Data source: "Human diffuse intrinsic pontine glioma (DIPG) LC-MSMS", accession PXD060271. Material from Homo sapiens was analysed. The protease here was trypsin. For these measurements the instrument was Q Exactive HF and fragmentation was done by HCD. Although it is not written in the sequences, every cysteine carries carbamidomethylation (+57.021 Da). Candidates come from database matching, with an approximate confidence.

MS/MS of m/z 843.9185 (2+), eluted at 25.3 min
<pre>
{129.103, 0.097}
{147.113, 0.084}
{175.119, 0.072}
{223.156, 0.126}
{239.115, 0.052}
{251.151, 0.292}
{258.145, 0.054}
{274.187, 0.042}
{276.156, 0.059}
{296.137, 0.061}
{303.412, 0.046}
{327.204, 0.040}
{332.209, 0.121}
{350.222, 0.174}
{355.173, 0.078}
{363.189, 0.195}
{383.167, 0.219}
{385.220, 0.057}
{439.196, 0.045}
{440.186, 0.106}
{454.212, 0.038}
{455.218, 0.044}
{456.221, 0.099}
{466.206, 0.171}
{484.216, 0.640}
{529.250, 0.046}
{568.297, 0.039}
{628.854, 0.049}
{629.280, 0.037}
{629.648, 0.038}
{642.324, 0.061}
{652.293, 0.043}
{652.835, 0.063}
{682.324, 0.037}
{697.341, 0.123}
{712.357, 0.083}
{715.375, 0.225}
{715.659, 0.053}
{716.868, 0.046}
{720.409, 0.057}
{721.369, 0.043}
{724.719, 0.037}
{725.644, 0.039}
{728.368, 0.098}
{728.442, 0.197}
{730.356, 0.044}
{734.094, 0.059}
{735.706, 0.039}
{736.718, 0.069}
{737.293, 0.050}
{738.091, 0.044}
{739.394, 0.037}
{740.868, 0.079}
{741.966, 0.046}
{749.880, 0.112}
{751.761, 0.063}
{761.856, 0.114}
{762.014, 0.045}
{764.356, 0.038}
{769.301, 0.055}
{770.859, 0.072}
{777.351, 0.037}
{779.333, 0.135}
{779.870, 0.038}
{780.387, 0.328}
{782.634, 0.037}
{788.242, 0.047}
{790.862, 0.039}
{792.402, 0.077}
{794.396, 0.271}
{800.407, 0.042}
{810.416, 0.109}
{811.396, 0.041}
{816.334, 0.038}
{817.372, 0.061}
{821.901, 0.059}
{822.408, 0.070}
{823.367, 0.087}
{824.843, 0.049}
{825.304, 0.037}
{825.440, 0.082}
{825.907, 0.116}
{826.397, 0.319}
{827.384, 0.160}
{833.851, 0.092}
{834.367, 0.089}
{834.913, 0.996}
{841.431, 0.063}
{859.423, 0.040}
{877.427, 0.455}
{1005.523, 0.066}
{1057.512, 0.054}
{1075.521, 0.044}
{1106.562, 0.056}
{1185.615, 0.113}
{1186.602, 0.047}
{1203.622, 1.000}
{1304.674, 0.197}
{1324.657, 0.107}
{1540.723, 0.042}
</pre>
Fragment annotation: y1 +K (147.113); y2 +E (276.156); y3 +S (363.189); y9 (877.427); y10 +K (1005.523); y11 +T (1106.562); y12 +P (1203.622); y13 +T (1304.674); y13^2+ (652.835); y14^2+ +H (721.369); y15^2+ +G (749.880); y16^2+ +T (800.407); b4 (383.167); b5 +T (484.216); b7 +PT (682.324); b8 +K (810.416); b14 (1324.657); b16 +SE (1540.723); b16^2+ (770.859); y1-18 (129.103); y2-18 (258.145); y9-18 (859.423); y12-18 (1185.615); y12-17 (1186.602); y14-18^2+ (712.357); y15-18^2+ (740.868); b5-18 (466.206); b8-18 (792.402); b15-18^2+ (697.341); b16-18^2+ (761.856); a4 (355.173); a5 (456.221); parent-18^2+ (834.913); internal HT (239.115); internal TGH (296.137); internal PTK (327.204)
Proposed peptide: STGHTPTKPSGSSVSEK (high, 99%)
Modified residues: none
Monoisotopic mass: 1685.8220 Da
Mass error: +0.2 ppm
Matched intensity: 53%
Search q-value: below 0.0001
Source protein: Nuclear receptor coactivator 7 (NCOA7, Q8NI08)
Protein positions: 354-370
Species: Homo sapiens
Order not shown by the fragments: P9-V14